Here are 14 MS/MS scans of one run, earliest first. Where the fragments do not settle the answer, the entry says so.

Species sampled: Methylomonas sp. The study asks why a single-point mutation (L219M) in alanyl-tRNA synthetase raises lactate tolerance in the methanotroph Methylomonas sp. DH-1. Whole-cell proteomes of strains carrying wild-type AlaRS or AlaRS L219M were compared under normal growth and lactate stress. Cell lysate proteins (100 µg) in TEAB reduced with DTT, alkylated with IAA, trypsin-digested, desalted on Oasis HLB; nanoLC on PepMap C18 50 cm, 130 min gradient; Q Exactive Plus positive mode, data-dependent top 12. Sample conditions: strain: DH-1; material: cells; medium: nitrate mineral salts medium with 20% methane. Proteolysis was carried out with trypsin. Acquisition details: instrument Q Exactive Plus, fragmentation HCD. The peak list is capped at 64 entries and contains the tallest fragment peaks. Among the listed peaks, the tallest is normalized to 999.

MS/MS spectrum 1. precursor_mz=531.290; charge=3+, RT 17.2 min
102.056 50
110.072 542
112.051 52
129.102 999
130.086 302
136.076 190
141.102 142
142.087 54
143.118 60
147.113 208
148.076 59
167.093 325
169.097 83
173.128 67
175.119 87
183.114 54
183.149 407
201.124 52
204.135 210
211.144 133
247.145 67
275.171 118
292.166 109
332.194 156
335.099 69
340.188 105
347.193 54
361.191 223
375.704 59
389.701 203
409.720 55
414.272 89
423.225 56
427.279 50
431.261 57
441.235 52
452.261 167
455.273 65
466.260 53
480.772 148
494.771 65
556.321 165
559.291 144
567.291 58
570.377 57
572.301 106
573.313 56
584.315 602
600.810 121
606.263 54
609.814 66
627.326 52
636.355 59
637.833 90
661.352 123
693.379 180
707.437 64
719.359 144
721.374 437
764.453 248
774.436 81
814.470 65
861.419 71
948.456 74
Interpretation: RLNAEHPIE(cam)TVGAK [70%]; alternatively anything else [30%]
Peak annotations:
mz,ion
147.113,y1
275.171,y3
661.352,y6
774.436,y7
455.273,b4
584.315,b5
721.374,b6
361.191,b6^2
409.720,b7^2
466.260,b8^2
559.291,b9^2
609.814,b10^2
129.102,y1-H2O
130.086,y1-NH3
201.124,y2-NH3
567.291,b5-NH3
600.810,b10-H2O^2
427.279,a4
556.321,a5
693.379,a6
102.056,imm E
110.072,imm H

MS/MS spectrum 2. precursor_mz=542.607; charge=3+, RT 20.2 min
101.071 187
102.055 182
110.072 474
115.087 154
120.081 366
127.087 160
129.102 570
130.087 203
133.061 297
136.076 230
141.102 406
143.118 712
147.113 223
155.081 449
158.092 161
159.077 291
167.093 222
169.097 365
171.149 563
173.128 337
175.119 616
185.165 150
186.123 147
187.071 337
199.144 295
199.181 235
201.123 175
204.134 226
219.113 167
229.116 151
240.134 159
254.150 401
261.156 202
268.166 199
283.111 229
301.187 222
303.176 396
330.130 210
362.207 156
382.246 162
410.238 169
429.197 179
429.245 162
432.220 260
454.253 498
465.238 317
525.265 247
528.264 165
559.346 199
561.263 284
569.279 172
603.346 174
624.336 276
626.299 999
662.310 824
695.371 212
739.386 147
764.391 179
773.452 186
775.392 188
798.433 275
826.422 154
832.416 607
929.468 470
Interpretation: VVEEAPAPGITEEQR selected as M+1 [90%]
Share of listed intensity explained: 33%
Peak annotations:
mz,ion
175.119,y1
303.176,y2
432.220,y3
561.263,y4
662.310,y5
775.392,y6
832.416,y7
929.468,y8
465.238,y8^2
199.144,b2
528.264,b5
158.092,y1-NH3
171.149,a2
240.134,int(APA)
268.166,int(PGI)
330.130,int(EEA)
429.197,int(VEEA)
101.071,imm Q
102.055,imm E

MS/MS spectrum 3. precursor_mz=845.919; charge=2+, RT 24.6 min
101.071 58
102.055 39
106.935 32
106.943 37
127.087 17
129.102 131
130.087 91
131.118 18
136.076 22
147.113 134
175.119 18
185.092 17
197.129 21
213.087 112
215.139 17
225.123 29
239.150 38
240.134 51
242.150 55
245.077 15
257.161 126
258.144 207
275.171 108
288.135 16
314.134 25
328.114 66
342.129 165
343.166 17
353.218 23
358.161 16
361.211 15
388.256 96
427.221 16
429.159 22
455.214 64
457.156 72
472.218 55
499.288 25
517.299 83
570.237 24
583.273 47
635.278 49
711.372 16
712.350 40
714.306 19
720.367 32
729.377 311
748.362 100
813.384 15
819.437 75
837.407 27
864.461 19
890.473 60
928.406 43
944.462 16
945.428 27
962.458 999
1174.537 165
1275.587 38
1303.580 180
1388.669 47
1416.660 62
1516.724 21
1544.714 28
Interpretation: (cam)-REEYLVDPDELQK [55%]; alternatively RE(cam)EYLVDPDELQK [10%]; alternatively anything else [35%]
Peak annotations, taking the likeliest candidate:
mz,ion
147.113,y1
275.171,y2
388.256,y3
517.299,y4
729.377,y6
472.218,b3
635.278,b4
748.362,b5
962.458,b7
1174.537,b9
1303.580,b10
1416.660,b11
1544.714,b12
129.102,y1-H2O
130.087,y1-NH3
257.161,y2-H2O
258.144,y2-NH3
499.288,y4-H2O
711.372,y6-H2O
712.350,y6-NH3
945.428,b7-NH3
720.367,a5
1275.587,a10
1388.669,a11
1516.724,a12
837.407,precursor-NH3^2
185.092,int(DP-CO)
213.087,int(DP)
242.150,int(LQ)
245.077,int(DE)
328.114,int(DPD)
342.129,int(PDE)
358.161,int(DEL)
455.214,int(PDEL)
457.156,int(DPDE)
583.273,int(PDELQ)
101.071,imm Q
102.055,imm E
136.076,imm Y

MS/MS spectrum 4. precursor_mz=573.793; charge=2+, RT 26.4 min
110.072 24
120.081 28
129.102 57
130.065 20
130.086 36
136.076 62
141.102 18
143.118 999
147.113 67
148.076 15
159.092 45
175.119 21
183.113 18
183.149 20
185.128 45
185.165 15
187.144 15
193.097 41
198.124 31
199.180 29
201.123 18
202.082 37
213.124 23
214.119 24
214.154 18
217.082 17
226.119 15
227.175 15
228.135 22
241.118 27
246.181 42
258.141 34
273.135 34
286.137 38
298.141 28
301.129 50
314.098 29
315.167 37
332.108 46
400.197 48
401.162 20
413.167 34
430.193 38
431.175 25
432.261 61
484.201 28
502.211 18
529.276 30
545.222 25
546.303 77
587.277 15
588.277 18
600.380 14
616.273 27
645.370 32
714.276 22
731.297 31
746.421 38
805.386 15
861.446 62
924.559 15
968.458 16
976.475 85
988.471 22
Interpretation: (cam)-IDDTVNWVK [90%]
Share of listed intensity explained: 72%
Peak annotations:
mz,ion
147.113,y1
246.181,y2
432.261,y3
546.303,y4
645.370,y5
746.421,y6
861.446,y7
976.475,y8
286.137,b2
401.162,b3
502.211,b4
129.102,y1-H2O
130.086,y1-NH3
529.276,y4-NH3
484.201,b4-H2O
143.118,a1
258.141,a2
183.113,int(TV-H2O)
201.123,int(TV)
214.119,int(VN)
217.082,int(DT)
273.135,int(NW-CO)
301.129,int(NW)
314.098,int(DDT-H2O)
315.167,int(TVN)
332.108,int(DDT)
400.197,int(VNW)
430.193,int(DTVN)
431.175,int(DDTV)
159.092,imm W

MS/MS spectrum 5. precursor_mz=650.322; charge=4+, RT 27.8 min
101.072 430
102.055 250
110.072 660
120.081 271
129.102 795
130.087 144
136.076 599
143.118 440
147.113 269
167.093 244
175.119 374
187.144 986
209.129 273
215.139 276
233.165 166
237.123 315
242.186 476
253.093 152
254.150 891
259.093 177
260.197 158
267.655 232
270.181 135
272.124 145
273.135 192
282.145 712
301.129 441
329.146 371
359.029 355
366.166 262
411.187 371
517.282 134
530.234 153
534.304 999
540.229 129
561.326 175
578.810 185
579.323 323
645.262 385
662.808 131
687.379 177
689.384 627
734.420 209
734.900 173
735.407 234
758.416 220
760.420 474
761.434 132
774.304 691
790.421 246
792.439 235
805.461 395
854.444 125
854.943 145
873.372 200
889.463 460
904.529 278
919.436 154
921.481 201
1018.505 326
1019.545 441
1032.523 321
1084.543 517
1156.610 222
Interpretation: HYTQDEVQQGIAAHDVASIPYVR selected as M+1 [85%]; alternatively HYTQDEVQQ(deam)GIAAHDVASIPYVR [5%]; alternatively HYTQDEVQ(deam)QGIAAHDVASIPYVR [5%]
Share of listed intensity explained: 39%
Peak annotations, taking the likeliest candidate:
mz,ion
175.119,y1
534.304,y4
267.655,y4^2
734.420,y6
805.461,y7
904.529,y8
1019.545,y9
1156.610,y10
578.810,y10^2
734.900,y14^2
301.129,b2
530.234,b4
645.262,b5
774.304,b6
873.372,b7
517.282,y4-NH3
790.421,y15-NH3^2
854.444,y16-NH3^2
273.135,a2
101.072,imm Q
102.055,imm E
110.072,imm H
136.076,imm Y
735.407,y14^2 M+1
854.943,y16-NH3^2 M+1

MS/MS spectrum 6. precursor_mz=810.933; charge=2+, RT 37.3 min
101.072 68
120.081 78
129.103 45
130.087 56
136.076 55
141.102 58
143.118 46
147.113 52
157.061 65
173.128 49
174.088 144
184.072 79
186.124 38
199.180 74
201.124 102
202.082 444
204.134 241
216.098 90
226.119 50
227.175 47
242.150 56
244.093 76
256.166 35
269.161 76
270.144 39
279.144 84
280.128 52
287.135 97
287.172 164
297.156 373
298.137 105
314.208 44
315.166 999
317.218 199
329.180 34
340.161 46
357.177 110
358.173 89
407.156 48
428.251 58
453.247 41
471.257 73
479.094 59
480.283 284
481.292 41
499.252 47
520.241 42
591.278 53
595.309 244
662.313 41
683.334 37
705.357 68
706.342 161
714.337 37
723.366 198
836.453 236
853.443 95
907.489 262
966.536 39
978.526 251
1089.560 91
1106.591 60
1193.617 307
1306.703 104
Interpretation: none found

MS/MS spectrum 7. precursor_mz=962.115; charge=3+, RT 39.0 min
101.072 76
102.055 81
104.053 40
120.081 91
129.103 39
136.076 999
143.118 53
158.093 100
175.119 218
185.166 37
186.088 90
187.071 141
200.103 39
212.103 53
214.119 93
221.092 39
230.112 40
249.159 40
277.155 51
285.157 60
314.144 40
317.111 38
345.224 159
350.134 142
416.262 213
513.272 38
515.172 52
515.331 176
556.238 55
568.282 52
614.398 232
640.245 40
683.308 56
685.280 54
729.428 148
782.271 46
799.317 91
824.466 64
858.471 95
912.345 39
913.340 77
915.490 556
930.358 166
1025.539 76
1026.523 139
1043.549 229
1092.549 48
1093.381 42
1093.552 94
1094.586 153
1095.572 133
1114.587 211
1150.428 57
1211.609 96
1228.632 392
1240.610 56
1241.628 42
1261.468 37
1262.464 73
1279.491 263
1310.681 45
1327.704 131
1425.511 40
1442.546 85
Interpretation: NPGTGENEMYGEYLVNAQGEDVVAGIR selected as M+2 [98%]
Share of listed intensity explained: 83%
Peak annotations:
mz,ion
175.119,y1
345.224,y3
416.262,y4
515.331,y5
614.398,y6
729.428,y7
858.471,y8
915.490,y9
1043.549,y10
1114.587,y11
1228.632,y12
1327.704,y13
212.103,b2
556.238,b6
799.317,b8
930.358,b9
1279.491,b12
1442.546,b13
158.093,y1-NH3
1025.539,y10-H2O
1026.523,y10-NH3
513.272,y10-H2O^2
1211.609,y12-NH3
1310.681,y13-NH3
912.345,b9-H2O
913.340,b9-NH3
1261.468,b12-H2O
1262.464,b12-NH3
1425.511,b13-NH3
186.088,int(NA)
187.071,int(GE)
200.103,int(AQ)
214.119,int(VN)
221.092,int(YG)
249.159,int(YL-CO)
277.155,int(YL)
285.157,int(VNA)
314.144,int(NAQ)
350.134,int(YGE)
101.072,imm Q
102.055,imm E
104.053,imm M
136.076,imm Y

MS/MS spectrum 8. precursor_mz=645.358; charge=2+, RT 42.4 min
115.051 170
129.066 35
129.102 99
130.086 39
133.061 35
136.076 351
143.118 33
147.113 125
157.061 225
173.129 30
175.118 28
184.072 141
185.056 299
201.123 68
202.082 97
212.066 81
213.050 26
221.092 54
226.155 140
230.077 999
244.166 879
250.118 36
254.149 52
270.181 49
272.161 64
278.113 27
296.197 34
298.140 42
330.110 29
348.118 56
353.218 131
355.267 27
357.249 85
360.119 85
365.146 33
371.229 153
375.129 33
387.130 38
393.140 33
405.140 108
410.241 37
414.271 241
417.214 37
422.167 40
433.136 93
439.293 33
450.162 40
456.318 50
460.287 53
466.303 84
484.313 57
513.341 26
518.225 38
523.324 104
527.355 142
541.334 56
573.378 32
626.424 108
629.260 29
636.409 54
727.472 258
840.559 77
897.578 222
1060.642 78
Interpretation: NN(deam)YGLTVIGLPK [85%]; alternatively N(deam)NYGLTVIGLPK [15%]
Share of listed intensity explained: 68%
Peak annotations, taking the likeliest candidate:
mz,ion
147.113,y1
244.166,y2
357.249,y3
414.271,y4
527.355,y5
626.424,y6
727.472,y7
840.559,y8
897.578,y9
1060.642,y10
230.077,b2
393.140,b3
450.162,b4
129.102,y1-H2O
130.086,y1-NH3
226.155,y2-H2O
212.066,b2-H2O
213.050,b2-NH3
375.129,b3-H2O
433.136,b4-NH3
202.082,a2
365.146,a3
422.167,a4
173.129,int(TV-CO)
201.123,int(TV)
221.092,int(YG)
254.149,int(GLT-H2O)
270.181,int(VIG)
272.161,int(GLT)
371.229,int(GLTV)
136.076,imm Y

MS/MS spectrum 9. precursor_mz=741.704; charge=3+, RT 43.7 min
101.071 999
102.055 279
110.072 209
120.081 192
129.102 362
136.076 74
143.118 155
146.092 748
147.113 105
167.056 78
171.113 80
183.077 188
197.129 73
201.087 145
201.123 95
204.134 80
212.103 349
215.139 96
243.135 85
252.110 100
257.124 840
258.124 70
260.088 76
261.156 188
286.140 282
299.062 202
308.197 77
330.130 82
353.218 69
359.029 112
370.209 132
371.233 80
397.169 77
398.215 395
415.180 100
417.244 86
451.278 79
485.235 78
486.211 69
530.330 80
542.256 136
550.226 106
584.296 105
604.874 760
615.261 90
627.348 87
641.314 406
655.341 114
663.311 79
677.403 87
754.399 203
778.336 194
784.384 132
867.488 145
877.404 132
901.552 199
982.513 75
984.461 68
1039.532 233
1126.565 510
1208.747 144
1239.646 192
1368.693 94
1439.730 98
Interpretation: (cam)-AQIDGIEAEISGDLLGWHNK [75%]; alternatively anything else [25%]
Peak annotations:
mz,ion
147.113,y1
261.156,y2
398.215,y3
584.296,y4
641.314,y5
754.399,y6
867.488,y7
982.513,y8
1039.532,y9
1126.565,y10
1239.646,y11
1368.693,y12
1439.730,y13
257.124,b2
370.209,b3
485.235,b4
542.256,b5
655.341,b6
784.384,b7
984.461,b9
129.102,y1-H2O
101.071,a1
627.348,a6
143.118,int(GI-CO)
171.113,int(GI)
183.077,int(EA-H2O)
201.087,int(EA)
201.123,int(IS)
215.139,int(IE-CO)
243.135,int(IE)
252.110,int(HN)
260.088,int(SGD)
286.140,int(IDG)
330.130,int(EAE)
415.180,int(DGIE)
102.055,imm E
110.072,imm H

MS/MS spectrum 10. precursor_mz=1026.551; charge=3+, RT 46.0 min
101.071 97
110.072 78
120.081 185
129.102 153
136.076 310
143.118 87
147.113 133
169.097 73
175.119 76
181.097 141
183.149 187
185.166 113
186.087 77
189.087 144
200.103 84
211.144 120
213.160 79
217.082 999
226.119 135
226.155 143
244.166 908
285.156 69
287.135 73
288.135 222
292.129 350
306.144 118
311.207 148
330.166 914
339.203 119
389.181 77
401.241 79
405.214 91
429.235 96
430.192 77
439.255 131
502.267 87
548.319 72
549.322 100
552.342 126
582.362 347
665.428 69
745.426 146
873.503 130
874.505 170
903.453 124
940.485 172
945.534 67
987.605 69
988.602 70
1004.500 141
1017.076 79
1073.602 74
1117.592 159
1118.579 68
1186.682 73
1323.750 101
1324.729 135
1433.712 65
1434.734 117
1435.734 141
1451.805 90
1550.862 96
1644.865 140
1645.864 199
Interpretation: SELVGQTEAQ(deam)IQAAVVQHLQTVYPAGIPK selected as M+1 [35%]; alternatively SELVGQ(deam)TEAQIQAAVVQHLQTVYPAGIPK selected as M+1 [35%]; alternatively SELVGQTEAQIQAAVVQHLQTVYPAGIPK selected as M+2 [10%]; alternatively SELVGQTEAQIQ(deam)AAVVQHLQTVYPAGIPK selected as M+1 [5%]
Peak annotations, taking the likeliest candidate:
mz,ion
147.113,y1
244.166,y2
582.362,y6
745.426,y7
945.534,y9
1073.602,y10
1186.682,y11
1323.750,y12
1451.805,y13
1550.862,y14
1017.076,y19^2
217.082,b2
330.166,b3
429.235,b4
129.102,y1-H2O
226.155,y2-H2O
189.087,a2
401.241,a4
169.097,int(PA)
183.149,int(IP-CO)
185.166,int(LV-CO)
186.087,int(GQ)
200.103,int(QA)
211.144,int(IP)
213.160,int(LV)
226.119,int(PAG)
285.156,int(VGQ)
287.135,int(GQT)
339.203,int(PAGI)
389.181,int(YPAG)
430.192,int(QTEA)
101.071,imm Q
110.072,imm H
136.076,imm Y

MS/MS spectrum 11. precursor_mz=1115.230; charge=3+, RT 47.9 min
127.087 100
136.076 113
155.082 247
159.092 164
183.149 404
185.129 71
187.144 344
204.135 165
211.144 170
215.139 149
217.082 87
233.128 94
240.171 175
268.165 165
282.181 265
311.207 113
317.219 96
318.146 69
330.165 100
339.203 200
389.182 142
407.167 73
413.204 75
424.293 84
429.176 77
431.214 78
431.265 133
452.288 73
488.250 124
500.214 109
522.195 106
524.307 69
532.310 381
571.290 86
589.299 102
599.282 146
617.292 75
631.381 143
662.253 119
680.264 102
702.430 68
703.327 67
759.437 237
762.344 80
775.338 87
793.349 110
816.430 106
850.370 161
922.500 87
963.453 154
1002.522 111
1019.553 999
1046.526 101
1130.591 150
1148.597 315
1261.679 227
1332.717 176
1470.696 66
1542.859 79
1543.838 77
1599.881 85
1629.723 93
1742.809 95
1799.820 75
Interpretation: TIDTWYPSHDDGAIGIGPIAIEPYGAVTNLGK selected as M+2 [99%]
Share of listed intensity explained: 76%
Peak annotations:
mz,ion
204.135,y2
317.219,y3
431.265,y4
532.310,y5
631.381,y6
759.437,y8
922.500,y9
1019.553,y10
1148.597,y11
1261.679,y12
1332.717,y13
1542.859,y15
1599.881,y16
215.139,b2
330.165,b3
431.214,b4
617.292,b5
1629.723,b15
1742.809,b16
1799.820,b17
1002.522,y10-NH3
1130.591,y11-H2O
413.204,b4-H2O
599.282,b5-H2O
762.344,b6-H2O
187.144,a2
589.299,a5
127.087,int(GP-CO)
155.082,int(GP)
183.149,int(PI-CO)
185.129,int(AI)
211.144,int(PI)
217.082,int(DT)
268.165,int(IGP)
282.181,int(PIA)
318.146,int(PYG)
339.203,int(GPIA)
389.182,int(PYGA)
488.250,int(PYGAV)
524.307,int(PIAIE)
136.076,imm Y
159.092,imm W

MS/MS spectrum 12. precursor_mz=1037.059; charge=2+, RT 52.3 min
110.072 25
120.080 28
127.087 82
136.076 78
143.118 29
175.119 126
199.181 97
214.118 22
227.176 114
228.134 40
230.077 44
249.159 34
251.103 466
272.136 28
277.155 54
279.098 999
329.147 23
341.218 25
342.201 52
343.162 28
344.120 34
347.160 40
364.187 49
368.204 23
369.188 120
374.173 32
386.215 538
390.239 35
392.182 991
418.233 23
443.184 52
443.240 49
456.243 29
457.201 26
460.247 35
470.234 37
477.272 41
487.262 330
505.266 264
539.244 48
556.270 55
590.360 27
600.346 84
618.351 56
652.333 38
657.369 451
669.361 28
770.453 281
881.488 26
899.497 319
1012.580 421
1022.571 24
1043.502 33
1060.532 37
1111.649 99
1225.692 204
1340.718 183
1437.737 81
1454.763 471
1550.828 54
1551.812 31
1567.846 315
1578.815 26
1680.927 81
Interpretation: DYLLLNDNVIELGLTPNR selected as M+1 [99%]
Share of listed intensity explained: 93%
Peak annotations:
mz,ion
175.119,y1
386.215,y3
487.262,y4
600.346,y5
657.369,y6
770.453,y7
899.497,y8
1012.580,y9
1111.649,y10
1225.692,y11
1340.718,y12
1454.763,y13
1567.846,y14
1680.927,y15
279.098,b2
392.182,b3
505.266,b4
618.351,b5
1060.532,b9
272.136,y2-NH3
368.204,y3-H2O
369.188,y3-NH3
470.234,y4-NH3
881.488,y8-H2O
1437.737,y13-NH3
1550.828,y14-NH3
374.173,b3-H2O
1043.502,b9-NH3
251.103,a2
364.187,a3
477.272,a4
590.360,a5
199.181,int(LL-CO)
214.118,int(NV)
227.176,int(LL)
228.134,int(LN)
230.077,int(ND)
249.159,int(YL-CO)
277.155,int(YL)
329.147,int(DNV)
341.218,int(LLN)
342.201,int(VIE)
343.162,int(LND)
344.120,int(NDN)
390.239,int(YLL)
456.243,int(LLND)
457.201,int(LNDN)
136.076,imm Y

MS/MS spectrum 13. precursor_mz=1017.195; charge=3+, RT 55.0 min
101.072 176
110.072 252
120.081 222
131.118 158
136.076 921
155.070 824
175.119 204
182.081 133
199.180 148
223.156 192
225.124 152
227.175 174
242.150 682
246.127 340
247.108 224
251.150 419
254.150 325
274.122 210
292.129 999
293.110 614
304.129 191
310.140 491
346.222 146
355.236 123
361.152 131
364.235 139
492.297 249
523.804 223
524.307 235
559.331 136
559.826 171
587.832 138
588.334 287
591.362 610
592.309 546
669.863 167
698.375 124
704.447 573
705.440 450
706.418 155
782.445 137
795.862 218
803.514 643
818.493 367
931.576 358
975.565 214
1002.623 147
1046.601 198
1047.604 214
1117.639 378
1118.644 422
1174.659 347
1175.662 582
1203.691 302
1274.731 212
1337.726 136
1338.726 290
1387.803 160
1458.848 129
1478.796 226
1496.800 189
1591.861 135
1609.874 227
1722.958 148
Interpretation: C(cam)IYGGVGGINEGDANLALASNAILIGFNVR selected as M+1 [90%]
Share of listed intensity explained: 19%
Peak annotations:
mz,ion
175.119,y1
818.493,y7
931.576,y8
1002.623,y9
1203.691,y11
1274.731,y12
1387.803,y13
1458.848,y14
274.122,b2
246.127,a2
120.081,imm F
136.076,imm Y

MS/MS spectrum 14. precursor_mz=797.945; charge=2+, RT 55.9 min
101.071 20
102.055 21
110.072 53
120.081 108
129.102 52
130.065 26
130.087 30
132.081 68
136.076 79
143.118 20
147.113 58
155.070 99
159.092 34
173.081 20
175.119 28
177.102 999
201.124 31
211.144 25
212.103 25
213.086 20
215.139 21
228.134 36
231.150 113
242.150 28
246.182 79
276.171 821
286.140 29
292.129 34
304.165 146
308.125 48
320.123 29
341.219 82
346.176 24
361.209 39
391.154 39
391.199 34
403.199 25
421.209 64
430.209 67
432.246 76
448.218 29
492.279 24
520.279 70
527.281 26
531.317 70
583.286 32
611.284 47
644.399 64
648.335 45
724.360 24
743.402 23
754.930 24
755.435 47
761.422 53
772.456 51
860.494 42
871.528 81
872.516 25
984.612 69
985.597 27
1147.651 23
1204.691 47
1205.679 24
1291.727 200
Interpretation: (cam)-FVSGYLVQLVADVK [75%]; alternatively anything else [25%]
Peak annotations:
mz,ion
147.113,y1
246.182,y2
361.209,y3
432.246,y4
531.317,y5
644.399,y6
772.456,y7
871.528,y8
984.612,y9
1204.691,y11
1291.727,y12
304.165,b2
391.199,b3
448.218,b4
611.284,b5
724.360,b6
129.102,y1-H2O
130.087,y1-NH3
755.435,y7-NH3
430.209,b4-H2O
177.102,a1
276.171,a2
583.286,a5
228.134,int(VQ)
242.150,int(QL)
286.140,int(VAD)
308.125,int(SGY)
341.219,int(LVQ)
421.209,int(SGYL)
101.071,imm Q
120.081,imm F
136.076,imm Y